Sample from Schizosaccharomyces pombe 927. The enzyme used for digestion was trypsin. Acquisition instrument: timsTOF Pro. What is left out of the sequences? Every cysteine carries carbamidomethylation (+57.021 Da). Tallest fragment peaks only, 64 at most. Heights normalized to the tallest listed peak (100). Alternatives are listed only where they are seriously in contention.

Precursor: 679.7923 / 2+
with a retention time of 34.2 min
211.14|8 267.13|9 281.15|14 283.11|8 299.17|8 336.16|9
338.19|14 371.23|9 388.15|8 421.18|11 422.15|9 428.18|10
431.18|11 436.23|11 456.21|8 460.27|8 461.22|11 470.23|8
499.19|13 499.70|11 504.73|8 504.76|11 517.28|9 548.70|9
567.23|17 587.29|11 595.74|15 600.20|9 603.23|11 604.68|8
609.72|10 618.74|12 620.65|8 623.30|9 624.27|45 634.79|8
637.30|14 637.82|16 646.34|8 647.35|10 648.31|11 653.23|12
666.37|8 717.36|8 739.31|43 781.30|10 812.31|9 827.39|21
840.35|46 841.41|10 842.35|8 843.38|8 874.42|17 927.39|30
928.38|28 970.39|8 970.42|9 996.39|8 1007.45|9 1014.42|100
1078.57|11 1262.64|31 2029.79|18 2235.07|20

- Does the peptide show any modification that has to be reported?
  No.

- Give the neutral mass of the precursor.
  1357.570 Da, which is the difference m/z − 1.00728 multiplied by 2.

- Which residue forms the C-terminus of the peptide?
  Residue: arginine (R).

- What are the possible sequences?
  GSSLSSTDYNGDR
Probability: 0.99

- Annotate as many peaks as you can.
  y9 1014.42
y7 840.35
y5 624.27
y6 739.31
y8 927.39
y9-NH3 2+ 499.19
y4 461.22
y9-H2O 996.39

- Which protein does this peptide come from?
  Thioredoxin domain-containing protein C13F5.05, mitochondrial (SPAC13F5.05, O13704), residues 117 to 129.

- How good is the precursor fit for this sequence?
  -3.3 ppm, based on a calculated m/z of 679.7946.

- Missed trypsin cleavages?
  None.

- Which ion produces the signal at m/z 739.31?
  m/z 739.31 corresponds to y6, i.e. the last 6 residues (DYNGDR), charge 1+.